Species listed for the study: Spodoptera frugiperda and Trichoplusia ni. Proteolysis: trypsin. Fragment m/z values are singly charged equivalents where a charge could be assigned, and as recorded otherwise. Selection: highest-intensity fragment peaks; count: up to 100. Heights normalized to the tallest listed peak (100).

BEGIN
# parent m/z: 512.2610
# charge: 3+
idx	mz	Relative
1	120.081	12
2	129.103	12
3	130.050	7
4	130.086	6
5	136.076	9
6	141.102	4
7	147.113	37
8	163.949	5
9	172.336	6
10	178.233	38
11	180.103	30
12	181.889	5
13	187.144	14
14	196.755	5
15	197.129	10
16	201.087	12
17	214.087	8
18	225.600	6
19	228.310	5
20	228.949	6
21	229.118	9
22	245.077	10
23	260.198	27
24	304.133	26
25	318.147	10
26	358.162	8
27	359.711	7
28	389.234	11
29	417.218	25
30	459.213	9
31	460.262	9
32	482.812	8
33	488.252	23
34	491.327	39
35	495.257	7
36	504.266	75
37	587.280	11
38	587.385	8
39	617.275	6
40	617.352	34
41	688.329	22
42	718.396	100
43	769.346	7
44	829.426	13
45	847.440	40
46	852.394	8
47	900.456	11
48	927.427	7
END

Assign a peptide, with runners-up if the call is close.
  IM[+15.9949]GVAEAETIDELK | 99%

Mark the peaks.
mz,ion
147.11,y(1)
260.20,y(2)
389.23,y(3)
504.27,y(4)
617.35,y(5)
718.40,y(6)
847.44,y(7)
318.15,b(3)
417.22,b(4)
488.25,b(5)
688.33,b(7)
129.10,y(1)-H2O
130.09,y(1)-NH3
829.43,y(7)-H2O
900.46,y(8)-H2O
197.13,b(2)-CH4SO
201.09,int(AE)
229.12,int(ID)
245.08,int(DE)
304.13,int(M[+15.9949]GV)
358.16,int(IDE)

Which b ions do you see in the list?
b3, b4, b5 and b7.

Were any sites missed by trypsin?
No missed cleavages.